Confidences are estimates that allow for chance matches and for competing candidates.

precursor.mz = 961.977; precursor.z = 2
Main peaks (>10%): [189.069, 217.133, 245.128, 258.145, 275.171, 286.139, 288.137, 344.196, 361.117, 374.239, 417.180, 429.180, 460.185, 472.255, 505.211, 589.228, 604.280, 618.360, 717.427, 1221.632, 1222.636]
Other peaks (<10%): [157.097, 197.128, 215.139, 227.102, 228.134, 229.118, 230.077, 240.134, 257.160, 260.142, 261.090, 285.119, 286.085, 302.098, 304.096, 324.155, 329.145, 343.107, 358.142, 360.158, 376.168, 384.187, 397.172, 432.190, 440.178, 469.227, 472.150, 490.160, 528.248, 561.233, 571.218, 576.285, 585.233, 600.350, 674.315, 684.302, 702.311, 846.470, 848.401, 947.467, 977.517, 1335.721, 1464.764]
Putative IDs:
1) GDMGVEIPFMEVPFVQK, probability 99%
Modifications: none; Chemical formula: C88H135N19O25S2; Residues the ladder does not order: G1-M3, P8-F9, P13-F14, Q16-K17
Peak labels:
m/z 257.160: y2-18
m/z 258.145: y2-17
m/z 275.171: y2
m/z 286.085: b3-18
m/z 286.139: internal-GVE
m/z 288.137: internal-MGV
m/z 304.096: b3
m/z 343.107: b4-18
m/z 344.196: internal-VPF
m/z 360.158: internal-MEV
m/z 361.117: b4
m/z 374.239: y3
m/z 376.168: internal-PFM
m/z 417.180: internal-MGVE
m/z 432.190: a5
m/z 460.185: b5
m/z 472.255: internal-PFVQ
m/z 505.211: internal-PFME
m/z 561.233: a6
m/z 571.218: b6-18
m/z 589.228: b6
m/z 604.280: internal-PFMEV
m/z 618.360: y5
m/z 674.315: a7
m/z 684.302: b7-18
m/z 702.311: b7
m/z 717.427: y6
m/z 846.470: y7
m/z 977.517: y8
m/z 1221.632: y10
m/z 1222.636: y10 isotope

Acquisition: The digest was prepared with trypsin. The instrument in this experiment was Q Exactive; ions were fragmented by HCD.